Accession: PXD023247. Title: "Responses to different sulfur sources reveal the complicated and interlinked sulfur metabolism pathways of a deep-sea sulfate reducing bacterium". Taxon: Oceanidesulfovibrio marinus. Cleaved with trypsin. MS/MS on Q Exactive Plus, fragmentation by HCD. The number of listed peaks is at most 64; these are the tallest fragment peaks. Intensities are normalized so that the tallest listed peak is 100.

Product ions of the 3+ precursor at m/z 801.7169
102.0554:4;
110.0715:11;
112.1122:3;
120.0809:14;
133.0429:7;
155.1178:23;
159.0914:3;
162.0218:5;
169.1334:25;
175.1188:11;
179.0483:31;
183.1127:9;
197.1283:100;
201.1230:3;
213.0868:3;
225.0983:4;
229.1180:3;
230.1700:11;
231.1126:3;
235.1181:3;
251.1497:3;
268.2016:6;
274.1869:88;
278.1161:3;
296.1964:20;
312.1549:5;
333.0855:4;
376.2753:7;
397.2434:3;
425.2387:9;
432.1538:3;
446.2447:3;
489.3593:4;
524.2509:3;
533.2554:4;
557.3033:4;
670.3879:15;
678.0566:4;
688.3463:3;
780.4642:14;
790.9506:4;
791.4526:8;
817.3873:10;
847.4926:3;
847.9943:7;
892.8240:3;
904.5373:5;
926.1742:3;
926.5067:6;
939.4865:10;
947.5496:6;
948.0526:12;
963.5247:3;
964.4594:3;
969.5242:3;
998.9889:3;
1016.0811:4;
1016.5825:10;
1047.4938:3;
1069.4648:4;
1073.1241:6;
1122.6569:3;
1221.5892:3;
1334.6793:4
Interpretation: [TMT6plex]-TDANGEFTVGIPHAGWWGVC[Carbamidomethyl]
Estimated confidence: 90%
Close rivals: nothing close
Chemical formula: C106[13C]4H156N27[15N]O31S | Calculated mass: 2402.1317 Da | Error: -1.2 ppm | Backbone bonds with an ion: 8 of 19 | Taxon: Oceanidesulfovibrio marinus | Peptide ends: one end was not made by the enzyme | Order taken from the database: T1-D2, A3-G5, T8-G10, P12-G18
Peak labels: y1 179.0483, immonium F 120.0809, tag ion 230.1700, immonium H 110.0715, b6 817.3873, immonium C(cam) 133.0429, y9 1069.4648, b11 1334.6793, immonium E 102.0554, b10 1221.5892, b8-H2O 1047.4938, b5 688.3463, y2 278.1161, immonium W 159.0914, b2 446.2447, b7 964.4594